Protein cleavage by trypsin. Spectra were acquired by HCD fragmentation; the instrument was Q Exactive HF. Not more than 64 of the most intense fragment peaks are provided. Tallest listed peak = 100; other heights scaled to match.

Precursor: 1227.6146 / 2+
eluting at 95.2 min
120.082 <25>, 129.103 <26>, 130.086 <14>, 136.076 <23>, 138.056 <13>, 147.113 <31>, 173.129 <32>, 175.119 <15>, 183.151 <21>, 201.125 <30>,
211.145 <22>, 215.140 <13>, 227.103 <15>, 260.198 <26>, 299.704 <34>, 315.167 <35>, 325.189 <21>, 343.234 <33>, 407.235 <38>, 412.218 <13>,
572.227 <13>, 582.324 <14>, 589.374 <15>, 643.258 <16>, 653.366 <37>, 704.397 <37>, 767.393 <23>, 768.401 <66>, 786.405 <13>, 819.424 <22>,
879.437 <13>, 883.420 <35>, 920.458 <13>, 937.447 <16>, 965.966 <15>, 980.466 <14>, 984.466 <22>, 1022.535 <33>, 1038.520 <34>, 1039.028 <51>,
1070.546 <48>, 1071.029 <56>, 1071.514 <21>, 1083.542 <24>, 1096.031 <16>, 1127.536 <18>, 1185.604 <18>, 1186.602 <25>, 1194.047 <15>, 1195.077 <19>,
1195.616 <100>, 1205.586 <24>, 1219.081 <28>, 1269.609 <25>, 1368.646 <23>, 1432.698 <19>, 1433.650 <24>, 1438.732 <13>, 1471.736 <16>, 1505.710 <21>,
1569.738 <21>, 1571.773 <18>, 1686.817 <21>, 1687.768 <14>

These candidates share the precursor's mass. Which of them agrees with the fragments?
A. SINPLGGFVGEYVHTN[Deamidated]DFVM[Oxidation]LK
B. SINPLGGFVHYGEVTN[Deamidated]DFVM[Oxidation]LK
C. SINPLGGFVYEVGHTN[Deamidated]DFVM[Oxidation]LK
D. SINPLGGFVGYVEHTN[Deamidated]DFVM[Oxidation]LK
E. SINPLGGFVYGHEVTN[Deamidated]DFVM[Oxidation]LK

The answer is B, SINPLGGFVHYGEVTN[Deamidated]DFVM[Oxidation]LK. b and y ions that find a matching peak: 16 for A, 20 for B, 16 for C, 16 for D and 17 for E.

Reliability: firm, 99%
Explained peaks:
147.113 y1
260.198 y2
407.235 y3
653.366 y5
768.401 y6
883.420 y7
984.466 y8
1083.542 y9
1269.609 y11
1569.738 y13
1127.536 y20++
201.125 b2
315.167 b3
412.218 b4
582.324 b6
786.405 b8
1022.535 b10
1185.604 b11
1571.773 b15
1686.817 b16
129.103 y1-H2O
130.086 y1-NH3
343.234 y3-CH4SO
589.374 y5-CH4SO
704.397 y6-CH4SO
819.424 y7-CH4SO
965.966 b18-H2O++
173.129 a2
1219.081 p-NH3++
183.151 int PL-CO
211.145 int PL
325.189 int INP
120.082 Imm-F
136.076 Imm-Y
1186.602 b11 isotope